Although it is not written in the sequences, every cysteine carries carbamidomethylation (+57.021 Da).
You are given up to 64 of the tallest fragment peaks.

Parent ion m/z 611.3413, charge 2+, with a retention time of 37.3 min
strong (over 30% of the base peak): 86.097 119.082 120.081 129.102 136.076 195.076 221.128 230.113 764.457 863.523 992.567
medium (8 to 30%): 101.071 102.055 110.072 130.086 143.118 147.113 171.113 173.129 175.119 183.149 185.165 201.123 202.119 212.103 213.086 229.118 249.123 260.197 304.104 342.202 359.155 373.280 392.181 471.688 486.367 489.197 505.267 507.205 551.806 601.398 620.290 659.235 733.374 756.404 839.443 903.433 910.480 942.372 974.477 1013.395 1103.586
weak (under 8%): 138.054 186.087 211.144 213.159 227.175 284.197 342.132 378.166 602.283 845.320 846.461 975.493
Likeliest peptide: TQEVYDLLLK - high
Modified residues: none | Chemical formula: C56H92N12O18 | Calculated monoisotopic mass: 1220.6653 Da | Matched intensity: 53% | Backbone bonds with an ion: 8 of 9 | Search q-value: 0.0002 | Measured neutral mass: 1220.668 Da | Residues the ladder does not order: T1-Q2
Fragment matches: 147.113 y1; 260.197 y2; 373.280 y3; 486.367 y4; 601.398 y5; 764.457 y6; 863.523 y7; 992.567 y8; 230.113 b2; 359.155 b3; 129.102 y1-H2O; 130.086 y1-NH3; 551.806 y9-H2O++; 212.103 b2-H2O; 213.086 b2-NH3; 342.132 b3-NH3; 202.119 a2; 201.123 int. EV-CO; 227.175 int. LL; 229.118 int. EV; 342.202 int. DLL; 378.166 int. VYD; 392.181 int. EVY; 505.267 int. YDLL; 507.205 int. EVYD; 86.097 immonium L/I; 101.071 immonium Q; 102.055 immonium E; 136.076 immonium Y

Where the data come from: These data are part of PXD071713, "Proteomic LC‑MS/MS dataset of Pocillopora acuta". Sample source (organism): Pocillopora acuta. Enzymatic digestion was performed using trypsin. The fragmentation method was HCD, and the measurements were made on Q Exactive HF.